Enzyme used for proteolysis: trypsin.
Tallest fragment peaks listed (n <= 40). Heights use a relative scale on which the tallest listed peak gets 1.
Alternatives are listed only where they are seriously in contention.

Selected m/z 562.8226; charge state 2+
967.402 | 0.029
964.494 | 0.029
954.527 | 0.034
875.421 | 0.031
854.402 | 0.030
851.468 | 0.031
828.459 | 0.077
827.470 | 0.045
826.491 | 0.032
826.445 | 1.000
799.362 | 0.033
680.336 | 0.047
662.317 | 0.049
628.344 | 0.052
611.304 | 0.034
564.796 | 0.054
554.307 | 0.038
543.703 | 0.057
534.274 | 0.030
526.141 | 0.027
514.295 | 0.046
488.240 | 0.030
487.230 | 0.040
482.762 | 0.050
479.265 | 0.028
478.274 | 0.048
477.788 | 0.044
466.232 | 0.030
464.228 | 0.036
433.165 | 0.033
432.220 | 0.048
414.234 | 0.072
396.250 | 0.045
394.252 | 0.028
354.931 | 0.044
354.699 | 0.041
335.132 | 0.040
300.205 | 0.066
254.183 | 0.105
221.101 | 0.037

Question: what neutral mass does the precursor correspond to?
1123.631 Da. Working: subtract the proton mass 1.00728 from the m/z, then multiply by 2.

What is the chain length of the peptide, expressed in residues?
Residue count: 10.

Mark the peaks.
y5	514.295
y6	628.344
y8	826.445
y9	954.527
b6^2	354.699
y6-NH3	611.304
precursor-NH3^2	554.307

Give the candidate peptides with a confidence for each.
(+57.02)-LKPTNPAAQK
Estimated probability: 90%

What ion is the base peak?
The peak at m/z 826.445 is y8: the last 8 residues (PTNPAAQK), charge 1+.